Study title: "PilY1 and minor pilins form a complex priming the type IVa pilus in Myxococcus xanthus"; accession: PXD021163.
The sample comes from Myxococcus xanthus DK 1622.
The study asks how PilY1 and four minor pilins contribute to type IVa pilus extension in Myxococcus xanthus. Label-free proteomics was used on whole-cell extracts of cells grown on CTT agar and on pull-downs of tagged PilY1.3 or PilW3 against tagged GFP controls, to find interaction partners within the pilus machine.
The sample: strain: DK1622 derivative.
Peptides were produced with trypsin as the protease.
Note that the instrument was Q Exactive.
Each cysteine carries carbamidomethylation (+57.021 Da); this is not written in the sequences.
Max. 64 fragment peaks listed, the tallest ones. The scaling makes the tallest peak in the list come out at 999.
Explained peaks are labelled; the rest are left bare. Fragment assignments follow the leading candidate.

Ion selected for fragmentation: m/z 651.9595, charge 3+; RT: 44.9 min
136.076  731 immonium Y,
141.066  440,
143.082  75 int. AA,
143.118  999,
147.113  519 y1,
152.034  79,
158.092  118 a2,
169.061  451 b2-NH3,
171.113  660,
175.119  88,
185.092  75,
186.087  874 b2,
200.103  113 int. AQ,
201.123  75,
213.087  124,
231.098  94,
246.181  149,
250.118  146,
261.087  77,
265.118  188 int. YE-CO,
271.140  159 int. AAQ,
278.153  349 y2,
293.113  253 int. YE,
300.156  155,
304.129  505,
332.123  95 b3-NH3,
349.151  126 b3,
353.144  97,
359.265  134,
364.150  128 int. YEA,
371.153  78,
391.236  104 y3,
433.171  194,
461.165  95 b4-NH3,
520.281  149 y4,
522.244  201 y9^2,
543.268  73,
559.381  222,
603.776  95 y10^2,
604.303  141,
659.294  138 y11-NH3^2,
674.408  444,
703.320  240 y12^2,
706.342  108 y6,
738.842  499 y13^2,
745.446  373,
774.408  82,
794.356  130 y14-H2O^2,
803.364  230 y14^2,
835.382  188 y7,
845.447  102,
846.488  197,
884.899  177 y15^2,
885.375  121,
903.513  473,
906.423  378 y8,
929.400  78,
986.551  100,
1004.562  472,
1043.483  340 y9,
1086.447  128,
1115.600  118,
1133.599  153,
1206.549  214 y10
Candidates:
* ANYEAAQYHAEADELMK (prob. 0.99)
Formula: C84H124N22O30S; Monoisotopic mass: 1952.8574 Da; Error: -0.4 ppm; Matched intensity: 50%; Bonds covered: 13 of 16; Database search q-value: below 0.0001; From protein: FHA domain/tetratricopeptide repeat protein (MXAN_3108, Q1D7R2); Protein positions: 581-597; Protein's organism: Myxococcus xanthus; Stretches of unproven order: A1-N2, A6-Q7, A12-D13